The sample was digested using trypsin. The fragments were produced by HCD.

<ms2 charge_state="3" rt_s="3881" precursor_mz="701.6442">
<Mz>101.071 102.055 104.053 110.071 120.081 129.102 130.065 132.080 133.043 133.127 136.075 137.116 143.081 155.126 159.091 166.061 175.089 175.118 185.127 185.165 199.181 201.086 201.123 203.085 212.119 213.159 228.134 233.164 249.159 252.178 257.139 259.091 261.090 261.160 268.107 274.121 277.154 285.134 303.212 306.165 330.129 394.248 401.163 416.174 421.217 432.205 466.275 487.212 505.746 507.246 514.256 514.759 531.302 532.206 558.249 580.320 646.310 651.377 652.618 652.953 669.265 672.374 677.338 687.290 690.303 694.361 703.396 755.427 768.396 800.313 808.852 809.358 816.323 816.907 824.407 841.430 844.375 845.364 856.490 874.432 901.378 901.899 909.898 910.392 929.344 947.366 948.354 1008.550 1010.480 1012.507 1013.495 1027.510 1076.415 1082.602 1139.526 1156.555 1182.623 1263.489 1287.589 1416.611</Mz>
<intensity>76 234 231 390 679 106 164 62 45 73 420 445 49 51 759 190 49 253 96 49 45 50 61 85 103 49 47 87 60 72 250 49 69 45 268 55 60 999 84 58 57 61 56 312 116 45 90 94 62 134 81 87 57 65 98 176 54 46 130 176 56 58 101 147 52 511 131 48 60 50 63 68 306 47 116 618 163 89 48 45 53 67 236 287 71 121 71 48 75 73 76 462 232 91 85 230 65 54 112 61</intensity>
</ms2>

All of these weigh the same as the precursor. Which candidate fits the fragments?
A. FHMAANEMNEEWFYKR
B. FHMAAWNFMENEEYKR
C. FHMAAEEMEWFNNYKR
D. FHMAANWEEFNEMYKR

Choose C, FHMAAEEMEWFNNYKR.

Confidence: 99%
Fragment assignments: immonium E = 102.055, immonium M = 104.053, immonium H = 110.071, immonium F = 120.081, immonium Y = 136.075, internal AA = 143.081, immonium W = 159.091, internal MA-CO = 175.089, y1 = 175.118, internal AE = 201.086, internal MA = 203.085, a2 = 257.139, internal EE = 259.091, internal EM = 261.090, internal MAA = 274.121, b2 = 285.134, y2 = 303.212, internal AEE = 330.129, internal AAEE = 401.163, b3 = 416.174, y6 2+ = 421.217, y3 = 466.275, b4 = 487.212, y7-NH3 2+ = 505.746, y7 2+ = 514.256, y7 2+ isotope = 514.759, b5 = 558.249, y4 = 580.320, y15 3+ = 652.618, y15 3+ isotope = 652.953, y5-NH3 = 677.338, b6 = 687.290, y5 = 694.361, y12 2+ = 808.852, y12 2+ isotope = 809.358, b7 = 816.323, y6-NH3 = 824.407, y6 = 841.430, y13 2+ = 844.375, y14-NH3 2+ = 901.378, y14 2+ = 909.898, y14 2+ isotope = 910.392, b8 = 947.366, y7-NH3 = 1010.480, y7 = 1027.510, b9 = 1076.415, y8-NH3 = 1139.526, y8 = 1156.555, y9 = 1287.589